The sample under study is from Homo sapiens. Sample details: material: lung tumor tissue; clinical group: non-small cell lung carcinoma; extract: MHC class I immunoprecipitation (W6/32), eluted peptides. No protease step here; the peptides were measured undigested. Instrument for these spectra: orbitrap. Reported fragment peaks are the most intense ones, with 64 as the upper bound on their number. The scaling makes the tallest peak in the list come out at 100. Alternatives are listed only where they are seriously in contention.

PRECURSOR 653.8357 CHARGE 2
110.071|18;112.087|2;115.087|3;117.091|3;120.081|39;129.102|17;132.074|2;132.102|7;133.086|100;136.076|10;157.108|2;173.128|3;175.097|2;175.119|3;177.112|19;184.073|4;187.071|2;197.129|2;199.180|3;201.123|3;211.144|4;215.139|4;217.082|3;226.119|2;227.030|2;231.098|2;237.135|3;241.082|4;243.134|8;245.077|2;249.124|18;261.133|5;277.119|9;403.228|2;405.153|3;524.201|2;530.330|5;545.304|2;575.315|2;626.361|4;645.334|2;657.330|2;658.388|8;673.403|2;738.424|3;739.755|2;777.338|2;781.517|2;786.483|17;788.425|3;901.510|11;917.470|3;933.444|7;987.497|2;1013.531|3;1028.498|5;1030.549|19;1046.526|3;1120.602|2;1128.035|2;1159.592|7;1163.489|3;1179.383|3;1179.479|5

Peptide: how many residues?
10 amino acid residues.

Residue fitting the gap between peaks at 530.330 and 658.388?
The gap is 128.058, which matches glutamine (Q), residue mass 128.059.

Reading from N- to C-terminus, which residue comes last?
Leucine or isoleucine, written L/I.

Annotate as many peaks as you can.
132.102 = y1 +L; 530.330 = y4 +RIE; 658.388 = y5 +Q; 786.483 = y6 +K; 901.510 = y7 +D; 1030.549 = y8 +E; 1159.592 = y9 +E; 277.119 = b2 +FE; 777.338 = b6; 933.444 = b7 +R; 1046.526 = b8 +I; 243.134 = y2-H2O; 1013.531 = y8-NH3; 249.124 = a2; 112.087 = imm. R-NH3; 120.081 = imm. F

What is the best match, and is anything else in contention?
FEEDKQRIEL, almost certain, 99%

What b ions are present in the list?
b2, b6, b7 and b8.

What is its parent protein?
Ribosomal RNA-processing protein 7 homolog A (RRP7A, Q9Y3A4), residues 261 to 270; number of other genes with the same peptide: 1.

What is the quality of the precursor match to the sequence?
Using the theoretical m/z of 653.8355, one obtains an error of +0.3 ppm.